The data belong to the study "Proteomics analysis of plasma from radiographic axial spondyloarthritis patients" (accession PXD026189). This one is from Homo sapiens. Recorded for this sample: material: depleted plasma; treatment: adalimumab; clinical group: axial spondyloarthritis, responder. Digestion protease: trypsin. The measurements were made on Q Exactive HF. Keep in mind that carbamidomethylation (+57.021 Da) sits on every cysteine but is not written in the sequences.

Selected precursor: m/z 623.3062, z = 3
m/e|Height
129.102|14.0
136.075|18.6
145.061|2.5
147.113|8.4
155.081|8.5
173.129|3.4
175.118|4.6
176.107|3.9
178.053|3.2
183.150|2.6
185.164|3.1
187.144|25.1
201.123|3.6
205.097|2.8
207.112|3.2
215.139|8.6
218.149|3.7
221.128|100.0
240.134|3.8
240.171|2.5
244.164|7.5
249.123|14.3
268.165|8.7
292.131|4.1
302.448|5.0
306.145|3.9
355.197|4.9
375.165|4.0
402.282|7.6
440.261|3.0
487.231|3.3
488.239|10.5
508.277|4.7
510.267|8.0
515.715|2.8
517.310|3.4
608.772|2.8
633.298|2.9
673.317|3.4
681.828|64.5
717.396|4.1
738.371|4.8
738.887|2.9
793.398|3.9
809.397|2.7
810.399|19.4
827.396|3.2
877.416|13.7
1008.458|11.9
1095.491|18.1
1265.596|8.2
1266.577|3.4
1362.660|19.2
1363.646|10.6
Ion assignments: 147.113 y1, 402.282 y3, 517.310 y4, 877.416 y7, 1008.458 y8, 1095.491 y9, 1265.596 y11, 633.298 y11²⁺, 1362.660 y12, 681.828 y12²⁺, 738.371 y13²⁺, 810.399 y15²⁺, 249.123 b2, 306.145 b3, 129.102 y1-H2O, 673.317 y12-NH3²⁺, 375.165 b4-H2O, 221.128 a2, 145.061 internal GS, 155.081 internal PG, 173.129 internal SL-CO, 201.123 internal SL, 205.097 internal FG, 268.165 internal LPG, 292.131 internal FGS, 355.197 internal GSLP
Sequence: TFGSLPGLSMCAEDRVK (confidence 99%)
Modifications: only the fixed ones
Calculated monoisotopic mass: 1866.8968 Da
Precursor error: -0.0 ppm
Explained intensity: 69%
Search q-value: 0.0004
Protein's organism: Homo sapiens
Order taken from the database: T1-F2, G7-L8, C11-E13, R15-V16